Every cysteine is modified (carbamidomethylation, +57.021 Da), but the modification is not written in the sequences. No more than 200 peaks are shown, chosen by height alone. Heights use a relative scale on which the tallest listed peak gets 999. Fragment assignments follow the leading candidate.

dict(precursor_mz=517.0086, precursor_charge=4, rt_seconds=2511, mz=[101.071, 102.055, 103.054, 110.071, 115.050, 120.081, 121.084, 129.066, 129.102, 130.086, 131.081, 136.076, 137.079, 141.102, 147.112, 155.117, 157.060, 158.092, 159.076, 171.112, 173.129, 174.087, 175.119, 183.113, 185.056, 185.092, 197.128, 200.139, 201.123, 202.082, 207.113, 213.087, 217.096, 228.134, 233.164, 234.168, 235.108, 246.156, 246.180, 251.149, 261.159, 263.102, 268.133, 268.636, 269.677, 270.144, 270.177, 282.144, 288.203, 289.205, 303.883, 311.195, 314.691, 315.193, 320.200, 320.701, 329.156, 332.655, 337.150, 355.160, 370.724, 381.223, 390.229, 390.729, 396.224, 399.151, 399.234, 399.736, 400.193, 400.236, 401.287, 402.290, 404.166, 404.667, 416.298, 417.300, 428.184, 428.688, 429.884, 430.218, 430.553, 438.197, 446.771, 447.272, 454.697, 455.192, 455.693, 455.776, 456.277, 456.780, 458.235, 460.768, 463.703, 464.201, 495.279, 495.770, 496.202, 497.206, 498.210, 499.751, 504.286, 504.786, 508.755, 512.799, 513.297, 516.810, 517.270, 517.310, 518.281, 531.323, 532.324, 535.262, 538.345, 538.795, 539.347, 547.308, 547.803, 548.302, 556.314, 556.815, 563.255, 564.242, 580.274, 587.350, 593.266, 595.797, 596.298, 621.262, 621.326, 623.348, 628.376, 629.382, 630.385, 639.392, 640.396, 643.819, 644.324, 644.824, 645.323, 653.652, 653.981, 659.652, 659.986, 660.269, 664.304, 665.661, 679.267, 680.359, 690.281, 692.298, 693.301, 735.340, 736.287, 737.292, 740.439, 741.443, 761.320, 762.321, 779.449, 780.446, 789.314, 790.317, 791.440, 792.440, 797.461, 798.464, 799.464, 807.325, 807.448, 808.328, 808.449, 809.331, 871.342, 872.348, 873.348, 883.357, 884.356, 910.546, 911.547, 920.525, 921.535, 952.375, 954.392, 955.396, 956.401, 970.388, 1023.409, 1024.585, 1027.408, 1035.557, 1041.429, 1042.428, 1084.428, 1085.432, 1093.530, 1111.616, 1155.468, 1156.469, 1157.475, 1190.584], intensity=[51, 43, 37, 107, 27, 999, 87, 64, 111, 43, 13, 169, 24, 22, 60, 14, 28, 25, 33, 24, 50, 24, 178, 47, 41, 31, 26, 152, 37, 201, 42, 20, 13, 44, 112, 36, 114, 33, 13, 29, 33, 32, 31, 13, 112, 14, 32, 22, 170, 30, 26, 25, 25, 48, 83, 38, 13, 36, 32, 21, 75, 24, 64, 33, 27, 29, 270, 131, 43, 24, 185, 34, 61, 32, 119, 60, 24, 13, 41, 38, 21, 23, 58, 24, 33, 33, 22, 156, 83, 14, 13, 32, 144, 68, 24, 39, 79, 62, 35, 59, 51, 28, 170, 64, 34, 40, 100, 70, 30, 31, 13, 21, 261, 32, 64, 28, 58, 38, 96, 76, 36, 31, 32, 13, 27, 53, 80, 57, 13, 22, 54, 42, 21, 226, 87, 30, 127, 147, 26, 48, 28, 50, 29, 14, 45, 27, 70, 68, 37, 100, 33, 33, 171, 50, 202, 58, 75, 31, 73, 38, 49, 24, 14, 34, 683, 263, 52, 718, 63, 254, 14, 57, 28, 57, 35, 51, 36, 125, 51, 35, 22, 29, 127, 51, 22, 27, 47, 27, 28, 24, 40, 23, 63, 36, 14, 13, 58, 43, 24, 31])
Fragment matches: Imm-F = 120.08, b7 = 807.33, y7 = 797.46, y7 2+ = 399.23, y7 isotope = 798.46, y4 = 538.35, b7 isotope = 808.33, y5 = 639.39, y6 = 740.44, int SN = 202.08, y3 = 401.29, y1 = 175.12, y2 = 288.20, Imm-Y = 136.08, y8 2+ = 455.78, int NL-CO = 200.14, y7 2+ isotope = 399.74, b8 = 954.39, y8 = 910.55, int FS = 235.11, y4 2+ = 269.68, Imm-H = 110.07, b6 = 692.30, y10 2+ = 556.31, Imm-F isotope = 121.08, y5 isotope = 640.40, y5 2+ = 320.20, y8 2+ isotope = 456.28, y10 2+ isotope = 556.82, y6 2+ = 370.72, y7-H2O = 779.45, b2 = 129.07, y9 2+ = 512.80, y7-H2O 2+ = 390.23, y4 isotope = 539.35, b7 2+ = 404.17, y6 isotope = 741.44, y8-H2O 2+ = 446.77, b10 = 1155.47, y10-NH3 2+ = 547.80, b7 2nd isotope = 809.33, y7 2nd isotope = 799.46, a2 = 101.07, y8 isotope = 911.55, b8 isotope = 955.40, y9-NH3 2+ = 504.29, b7-H2O = 789.31, b9-H2O = 1023.41, a6 = 664.30, int NL = 228.13, Imm-E = 102.06, b10 isotope = 1156.47, b4 = 400.19, int FS-CO = 207.11, b9 = 1041.43, y10-NH3 2+ isotope = 548.30, y7-H2O isotope = 780.45, y5 2+ isotope = 320.70, b5 = 563.26, y3 isotope = 402.29, y9 2+ isotope = 513.30, b6 isotope = 693.30, int GT = 159.08, y7-H2O 2+ isotope = 390.73, y4 2+ isotope = 270.18, b7 2+ isotope = 404.67, int DF = 263.10, int S[+27.9949]RYE = 564.24, y2 isotope = 289.21, int HL = 251.15, y10-H2O 2+ = 547.31, y9-NH3 2+ isotope = 504.79, y9 = 1024.59, y5-H2O 2+ = 311.20, y1-NH3 = 158.09, y7 2+ 2nd isotope = 400.24, int SN-CO = 174.09, b7-H2O isotope = 790.32, b10 2nd isotope = 1157.48, int LG = 171.11, y8-H2O 2+ isotope = 447.27, Imm-Y isotope = 137.08, b9 isotope = 1042.43, b8 2nd isotope = 956.40, a5 = 535.26, y8 2+ 2nd isotope = 456.78, y10 = 1111.62, int FS-H2O = 217.10, int GT-CO = 131.08, int GS[+27.9949]R = 329.16
Sequence: AGS[+27.9949]RYEDFSNLGTTHLLR (0.70); or [+27.9949]-AGSRYEDFSNLGTTHLLR (0.20)
The doubt is over which residue is modified.
Protein match: Cytochrome b-c1 complex subunit 2, mitochondrial (UQCRC2, P22695)
Residues: 67-84

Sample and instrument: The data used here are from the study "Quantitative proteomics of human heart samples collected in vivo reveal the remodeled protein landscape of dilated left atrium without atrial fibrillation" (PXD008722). Sample origin: Homo sapiens. The sample: material: right atrium biopsy; clinical group: mitral valve regurgitation; fraction: 1. Proteins were cut into peptides with trypsin. Fragmentation by HCD; spectra measured on Q Exactive.